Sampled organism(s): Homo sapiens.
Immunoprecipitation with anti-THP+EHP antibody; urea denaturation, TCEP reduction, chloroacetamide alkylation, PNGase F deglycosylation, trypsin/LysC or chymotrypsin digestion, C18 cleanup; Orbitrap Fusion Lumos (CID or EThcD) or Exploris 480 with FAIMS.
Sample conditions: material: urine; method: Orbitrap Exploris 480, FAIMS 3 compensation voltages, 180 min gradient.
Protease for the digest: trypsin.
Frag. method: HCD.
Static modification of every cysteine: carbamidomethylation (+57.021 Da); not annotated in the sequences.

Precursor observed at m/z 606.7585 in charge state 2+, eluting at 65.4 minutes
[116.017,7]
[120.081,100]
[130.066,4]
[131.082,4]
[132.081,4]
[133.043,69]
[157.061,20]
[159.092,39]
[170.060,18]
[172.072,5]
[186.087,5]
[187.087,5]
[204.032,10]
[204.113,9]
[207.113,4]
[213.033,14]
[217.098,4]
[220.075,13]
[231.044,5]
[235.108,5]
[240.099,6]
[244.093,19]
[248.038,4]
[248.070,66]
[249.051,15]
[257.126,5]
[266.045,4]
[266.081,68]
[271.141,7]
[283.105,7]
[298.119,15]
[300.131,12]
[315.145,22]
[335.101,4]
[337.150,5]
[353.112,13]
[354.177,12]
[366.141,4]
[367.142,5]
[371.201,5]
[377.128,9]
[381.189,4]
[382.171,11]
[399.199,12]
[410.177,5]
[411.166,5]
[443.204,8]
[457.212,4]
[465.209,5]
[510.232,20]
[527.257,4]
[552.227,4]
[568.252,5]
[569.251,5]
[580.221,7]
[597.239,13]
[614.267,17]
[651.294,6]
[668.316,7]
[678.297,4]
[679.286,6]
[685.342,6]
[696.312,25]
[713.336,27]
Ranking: {"WQQGNVFSCS": "99%"}
Mods: only the fixed ones | Calculated monoisotopic mass: 1211.5030 Da | Observed mass: 1211.502 Da | Order taken from the database: W1-Q2, G4-N5, C9-S10
Assignments: imm. F at 120.081 | imm. C(cam) at 133.043 | y2+ at 266.081 | y2-H2O+ at 248.070 | imm. W at 159.092 | b6+ at 713.336 | b6-NH3+ at 696.312 | b2+ at 315.145 | b5+ at 614.267 | b2-NH3+ at 298.119 | b5-NH3+ at 597.239 | y3+ at 353.112 | int. QGN at 300.131 | int. QGNV at 399.199 | b3+ at 443.204 | int. GNV at 271.141 | a6+ at 685.342 | int. QG at 186.087 | int. FS at 235.108 | int. GN at 172.072 | int. QQ at 257.126 | int. FS-H2O at 217.098 | y3-H2O+ at 335.101 | int. FS-CO at 207.113